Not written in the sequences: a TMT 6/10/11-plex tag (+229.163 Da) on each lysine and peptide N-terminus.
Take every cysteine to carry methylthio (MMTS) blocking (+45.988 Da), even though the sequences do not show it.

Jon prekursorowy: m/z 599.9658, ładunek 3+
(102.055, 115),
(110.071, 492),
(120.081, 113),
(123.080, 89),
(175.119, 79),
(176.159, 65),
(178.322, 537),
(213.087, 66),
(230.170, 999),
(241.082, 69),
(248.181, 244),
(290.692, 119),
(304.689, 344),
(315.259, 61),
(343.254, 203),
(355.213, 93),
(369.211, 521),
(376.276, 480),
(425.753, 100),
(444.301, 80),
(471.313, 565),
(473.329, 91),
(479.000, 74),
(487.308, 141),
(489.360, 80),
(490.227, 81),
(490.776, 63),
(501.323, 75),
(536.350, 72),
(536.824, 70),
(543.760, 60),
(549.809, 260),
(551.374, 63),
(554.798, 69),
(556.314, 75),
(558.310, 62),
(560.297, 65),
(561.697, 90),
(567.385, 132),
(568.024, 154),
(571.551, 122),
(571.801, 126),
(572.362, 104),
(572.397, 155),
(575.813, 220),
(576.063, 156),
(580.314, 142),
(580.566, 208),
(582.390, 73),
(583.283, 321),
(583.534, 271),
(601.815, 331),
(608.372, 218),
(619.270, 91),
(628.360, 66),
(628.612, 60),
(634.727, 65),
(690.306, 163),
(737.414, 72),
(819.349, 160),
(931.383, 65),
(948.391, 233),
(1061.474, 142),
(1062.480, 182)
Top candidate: IQHELEEAEERAD (uncertain, 50%) / LQHELEEAEERAD (uncertain, 50%)
Observed mass: 1796.876 Da
Ion assignments for the leading candidate:
tag ion: 230.170
b2+: 471.313
b4++: 369.211
Imm-H: 110.071
b3++: 304.689
y8+: 948.391
b3+: 608.372
b1+: 343.254
y9+ isotope: 1062.480
y6+: 690.306
y7+: 819.349
y9+: 1061.474
Imm-E: 102.055
b5++: 425.753
y5+: 619.270
y4+: 490.227
b4+: 737.414
b7++: 554.798
a1+: 315.259

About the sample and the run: Material from Mus musculus was analysed. The sample: strain: C57BL/6J; material: quadriceps muscle; extract: TiO2 phosphopeptide enrichment (acetyl-lysine flow-through); sex: male; mixed groups: young, aged, aged + Corylin, pooled reference. Enzyme used for proteolysis: trypsin. Acquisition was done on Orbitrap Fusion Lumos.